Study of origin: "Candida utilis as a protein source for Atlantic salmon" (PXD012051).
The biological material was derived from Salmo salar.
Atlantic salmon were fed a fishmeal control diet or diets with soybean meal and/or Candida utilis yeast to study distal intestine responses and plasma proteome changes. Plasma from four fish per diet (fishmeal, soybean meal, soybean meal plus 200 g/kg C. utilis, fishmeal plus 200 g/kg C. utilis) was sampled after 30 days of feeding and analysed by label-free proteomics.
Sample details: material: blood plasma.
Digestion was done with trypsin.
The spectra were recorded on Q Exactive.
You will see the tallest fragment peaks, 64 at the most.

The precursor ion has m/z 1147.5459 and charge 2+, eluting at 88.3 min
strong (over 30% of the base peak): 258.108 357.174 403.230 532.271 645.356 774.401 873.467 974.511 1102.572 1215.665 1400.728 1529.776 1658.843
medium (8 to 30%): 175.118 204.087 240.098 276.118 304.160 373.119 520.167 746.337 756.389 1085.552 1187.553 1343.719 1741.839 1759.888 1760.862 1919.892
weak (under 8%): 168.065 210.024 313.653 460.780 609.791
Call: SSTVC(+57.02)TEEGQIQTVELEVER
Estimated confidence: 99%
Next best: -
Modifications: carbamidomethylation on C5 | Share of listed intensity explained: 89% | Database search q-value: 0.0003 | Species: Salmo salar | Neutral mass: 2293.077 Da
Marked peaks:
y(12)+	1400.728
y(9)+	1102.572
y(6)+	774.401
y(10)+	1215.665
y(8)+	974.511
b(3)-H2O+	258.108
y(13)+	1529.776
y(4)+	532.271
y(14)+	1658.843
y(5)+	645.356
y(7)+	873.467
y(3)+	403.230
b(4)-H2O+	357.174
y(1)+	175.118
y(11)+	1343.719
y(16)+	1919.892
y(9)-NH3+	1085.552
internal-C(+57.02)TEE	520.167
y(15)+	1759.888
y(2)+	304.160
y(15)-H2O+	1741.839
y(6)-H2O+	756.389
b(3)+	276.118